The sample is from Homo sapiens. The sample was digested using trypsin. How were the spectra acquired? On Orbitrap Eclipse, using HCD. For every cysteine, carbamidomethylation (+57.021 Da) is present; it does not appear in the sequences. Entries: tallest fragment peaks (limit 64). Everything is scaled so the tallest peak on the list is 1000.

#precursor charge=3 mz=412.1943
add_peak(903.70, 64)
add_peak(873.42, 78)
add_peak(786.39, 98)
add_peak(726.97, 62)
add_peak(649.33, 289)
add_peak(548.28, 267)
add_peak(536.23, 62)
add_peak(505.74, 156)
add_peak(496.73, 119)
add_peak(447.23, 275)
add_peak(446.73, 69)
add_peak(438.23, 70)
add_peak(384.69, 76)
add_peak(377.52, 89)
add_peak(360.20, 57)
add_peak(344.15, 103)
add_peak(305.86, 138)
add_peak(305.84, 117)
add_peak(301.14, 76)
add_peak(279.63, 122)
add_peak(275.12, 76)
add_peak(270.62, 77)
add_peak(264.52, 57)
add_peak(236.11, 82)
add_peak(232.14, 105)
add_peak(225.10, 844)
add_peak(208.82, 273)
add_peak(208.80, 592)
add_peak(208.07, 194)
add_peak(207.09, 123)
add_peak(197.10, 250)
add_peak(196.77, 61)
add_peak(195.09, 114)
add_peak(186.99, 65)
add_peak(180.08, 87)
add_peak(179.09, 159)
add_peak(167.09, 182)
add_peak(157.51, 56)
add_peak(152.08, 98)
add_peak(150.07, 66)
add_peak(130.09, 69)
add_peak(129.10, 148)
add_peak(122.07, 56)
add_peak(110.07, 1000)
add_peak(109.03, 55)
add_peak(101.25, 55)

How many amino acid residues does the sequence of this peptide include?
Peptide length = 11 residues.

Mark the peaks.
y(2) 232.14, y(3) 360.20, y(4) 447.23, y(5) 548.28, y(6) 649.33, y(7) 786.39, y(8) 873.42, y(9)(2+) 505.74, b(2) 225.10, b(6)(2+) 344.15, y(7)-H2O(2+) 384.69, y(9)-H2O(2+) 496.73, b(2)-H2O 207.09, a(2) 197.10, HH internal 275.12, imm. H 110.07

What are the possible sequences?
#1 SHHSHTTSQGR: high

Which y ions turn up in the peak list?
y2, y3, y4, y5, y6, y7, y8 and y9.

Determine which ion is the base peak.
The peak at m/z 110.07 is imm. H: the immonium ion of histidine.